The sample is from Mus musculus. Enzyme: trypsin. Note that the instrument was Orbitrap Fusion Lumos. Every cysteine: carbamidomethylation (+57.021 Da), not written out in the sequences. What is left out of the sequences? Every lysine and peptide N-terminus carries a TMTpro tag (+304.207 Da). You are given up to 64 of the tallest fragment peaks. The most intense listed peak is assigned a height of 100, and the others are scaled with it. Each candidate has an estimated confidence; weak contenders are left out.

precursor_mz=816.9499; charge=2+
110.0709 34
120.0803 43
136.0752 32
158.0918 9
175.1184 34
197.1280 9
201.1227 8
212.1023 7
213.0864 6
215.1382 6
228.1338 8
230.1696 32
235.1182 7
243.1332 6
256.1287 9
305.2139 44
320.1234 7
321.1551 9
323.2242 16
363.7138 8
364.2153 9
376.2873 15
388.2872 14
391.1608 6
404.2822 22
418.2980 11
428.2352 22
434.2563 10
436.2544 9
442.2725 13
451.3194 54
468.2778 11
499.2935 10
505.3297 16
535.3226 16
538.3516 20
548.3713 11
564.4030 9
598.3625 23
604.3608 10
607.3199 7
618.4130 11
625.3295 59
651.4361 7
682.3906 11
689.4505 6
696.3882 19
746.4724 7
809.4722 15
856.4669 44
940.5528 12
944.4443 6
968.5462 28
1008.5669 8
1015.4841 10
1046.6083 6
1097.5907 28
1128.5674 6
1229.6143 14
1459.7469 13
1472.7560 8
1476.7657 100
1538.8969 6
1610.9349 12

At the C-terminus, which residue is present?
Arginine (R).

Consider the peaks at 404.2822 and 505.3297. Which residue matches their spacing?
Gap: 101.0475 | Match: threonine (T) | Residue mass: 101.0477

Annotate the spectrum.
175.1184 → y(1) +R
625.3295 → y(5)
944.4443 → y(8) +GFD
1015.4841 → y(9) +A
1128.5674 → y(10) +I
1229.6143 → y(11) +T
404.2822 → b(1) +V
505.3297 → b(2) +T
618.4130 → b(3) +I
689.4505 → b(4) +A
746.4724 → b(5) +G
1008.5669 → b(7) +FD
158.0918 → y(1)-NH3
321.1551 → y(2)-NH3
607.3199 → y(5)-H2O
376.2873 → a(1)
320.1234 → int(GFD)
391.1608 → int(AGFD)
120.0803 → Imm-F
136.0752 → Imm-Y
305.2139 → whole tag

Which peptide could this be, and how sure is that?
VTIAGFDLSSYR
Assignment confidence: very high

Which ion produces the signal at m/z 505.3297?
The m/z 505.3297 peak is b(2), meaning the first 2 residues (VT), charge 1+.

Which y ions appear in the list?
y1, y5, y8, y9, y10 and y11.

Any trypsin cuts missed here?
Count: 0.

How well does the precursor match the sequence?
Compared with the calculated m/z (816.9495), the error amounts to +0.5 ppm.